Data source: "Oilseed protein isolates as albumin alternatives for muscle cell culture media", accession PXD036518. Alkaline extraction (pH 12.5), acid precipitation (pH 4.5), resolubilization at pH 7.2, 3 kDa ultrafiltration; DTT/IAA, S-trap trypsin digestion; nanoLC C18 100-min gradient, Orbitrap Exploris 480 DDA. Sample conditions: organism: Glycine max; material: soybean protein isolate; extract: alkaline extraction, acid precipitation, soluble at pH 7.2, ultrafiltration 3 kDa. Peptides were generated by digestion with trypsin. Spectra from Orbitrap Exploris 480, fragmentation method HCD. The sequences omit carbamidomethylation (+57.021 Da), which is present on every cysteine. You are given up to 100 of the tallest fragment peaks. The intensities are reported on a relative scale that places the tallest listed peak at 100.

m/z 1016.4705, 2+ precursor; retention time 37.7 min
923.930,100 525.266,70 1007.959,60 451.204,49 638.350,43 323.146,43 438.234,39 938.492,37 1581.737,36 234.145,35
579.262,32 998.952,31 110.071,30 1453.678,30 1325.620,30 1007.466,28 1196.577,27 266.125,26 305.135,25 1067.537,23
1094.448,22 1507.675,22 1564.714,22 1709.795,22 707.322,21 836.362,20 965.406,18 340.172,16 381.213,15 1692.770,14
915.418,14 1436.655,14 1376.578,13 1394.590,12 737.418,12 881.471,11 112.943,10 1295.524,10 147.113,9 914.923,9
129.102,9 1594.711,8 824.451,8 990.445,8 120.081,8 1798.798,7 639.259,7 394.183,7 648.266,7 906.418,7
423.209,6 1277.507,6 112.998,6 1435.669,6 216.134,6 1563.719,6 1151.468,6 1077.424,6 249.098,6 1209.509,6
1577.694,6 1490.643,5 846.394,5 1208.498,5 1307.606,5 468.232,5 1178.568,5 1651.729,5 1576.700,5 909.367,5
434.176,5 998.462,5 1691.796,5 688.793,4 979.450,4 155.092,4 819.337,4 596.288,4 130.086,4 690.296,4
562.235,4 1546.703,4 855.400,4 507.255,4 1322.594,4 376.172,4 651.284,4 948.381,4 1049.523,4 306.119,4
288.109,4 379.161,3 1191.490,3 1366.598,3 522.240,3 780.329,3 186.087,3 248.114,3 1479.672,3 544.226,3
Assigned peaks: 147.113 [y1], 234.145 [y2], 381.213 [y3], 438.234 [y4], 525.266 [y5], 638.350 [y6], 737.418 [y7], 824.451 [y8], 881.471 [y9], 938.492 [y10], 1067.537 [y11], 1196.577 [y12], 1325.620 [y13], 1453.678 [y14], 1581.737 [y15], 1709.795 [y16], 855.400 [y16++], 923.930 [y17++], 186.087 [b2], 323.146 [b3], 451.204 [b4], 579.262 [b5], 707.322 [b6], 836.362 [b7], 965.406 [b8], 1094.448 [b9], 1151.468 [b10], 1208.498 [b11], 1295.524 [b12], 648.266 [b12++], 1394.590 [b13], 1507.675 [b14], 1594.711 [b15], 1651.729 [b16], 1798.798 [b17], 129.102 [y1-H2O], 130.086 [y1-NH3], 216.134 [y2-H2O], 507.255 [y5-H2O], 1049.523 [y11-H2O], 1178.568 [y12-H2O], 1307.606 [y13-H2O], 1435.669 [y14-H2O], 1436.655 [y14-NH3], 1563.719 [y15-H2O], 1564.714 [y15-NH3], 1691.796 [y16-H2O], 1692.770 [y16-NH3], 846.394 [y16-H2O++], 914.923 [y17-H2O++], 915.418 [y17-NH3++], 979.450 [y18-NH3++], 305.135 [b3-H2O], 306.119 [b3-NH3], 434.176 [b4-NH3], 562.235 [b5-NH3], 690.296 [b6-NH3], 819.337 [b7-NH3], 948.381 [b8-NH3], 1077.424 [b9-NH3], 1277.507 [b12-H2O], 639.259 [b12-H2O++], 1376.578 [b13-H2O], 688.793 [b13-H2O++], 1490.643 [b14-NH3], 1576.700 [b15-H2O], 1577.694 [b15-NH3], 423.209 [a4], 1366.598 [a13], 1479.672 [a14], 1007.466 [p-H2O++], 1007.959 [p-NH3++], 266.125 [internal QH], 379.161 [internal SGFS], 394.183 [internal QHQ], 522.240 [internal QHQQ], 110.071 [imm. H], 120.081 [imm. F], 1209.509 [b11 M+1]
Peptide: GQHQQQEEEGGSVLSGFSK
Confidence: secure, 99%
Runners-up: none found
Molecular formula: C84H130N26O33
Precursor error: -1.4 ppm
Matched intensity: 90%
Cleavages seen: 17 of 18
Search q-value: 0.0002
Source protein: Cupin type-1 domain-containing protein (GLYMA_13G123500, A0A0R0GMV1)
Taxon: Glycine max
Observed mass: 2030.926 Da
Specificity: one end was not made by the enzyme